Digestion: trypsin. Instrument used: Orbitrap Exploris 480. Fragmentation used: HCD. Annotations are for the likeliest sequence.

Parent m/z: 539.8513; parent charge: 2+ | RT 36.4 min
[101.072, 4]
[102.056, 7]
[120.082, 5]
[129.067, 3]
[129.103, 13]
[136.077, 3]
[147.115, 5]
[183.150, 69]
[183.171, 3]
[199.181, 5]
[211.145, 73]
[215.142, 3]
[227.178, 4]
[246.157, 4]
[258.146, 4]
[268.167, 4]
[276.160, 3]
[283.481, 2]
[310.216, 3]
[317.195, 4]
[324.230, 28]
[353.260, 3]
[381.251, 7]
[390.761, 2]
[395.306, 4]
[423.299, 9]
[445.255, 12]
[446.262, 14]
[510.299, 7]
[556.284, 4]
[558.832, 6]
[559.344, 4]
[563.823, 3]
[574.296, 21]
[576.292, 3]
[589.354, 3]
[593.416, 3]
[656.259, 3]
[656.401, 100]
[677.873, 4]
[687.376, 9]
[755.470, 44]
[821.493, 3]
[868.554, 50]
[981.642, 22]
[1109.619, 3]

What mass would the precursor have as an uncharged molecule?
Computed: 1077.688 Da. Method: (m/z − 1.00728) × 2.

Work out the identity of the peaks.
{"147.115": "y(1) +K", "276.160": "y(2) +E", "446.262": "y(4) +GL", "559.344": "y(5) +I", "656.401": "y(6) +P", "755.470": "y(7) +V", "868.554": "y(8) +I", "981.642": "y(9) +L", "211.145": "b(2) +PL", "324.230": "b(3) +I", "423.299": "b(4) +V", "129.103": "y(1)-18", "258.146": "y(2)-18", "183.150": "a(2)", "395.306": "a(4)", "199.181": "int(LI-28)", "227.178": "int(LI)", "268.167": "int(PIG)", "310.216": "int(IVP)", "381.251": "int(PIGL)", "510.299": "int(PIGLE)", "102.056": "immonium E"}

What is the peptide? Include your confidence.
  PLIVPIGLEK: 99%

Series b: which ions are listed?
b2, b3 and b4.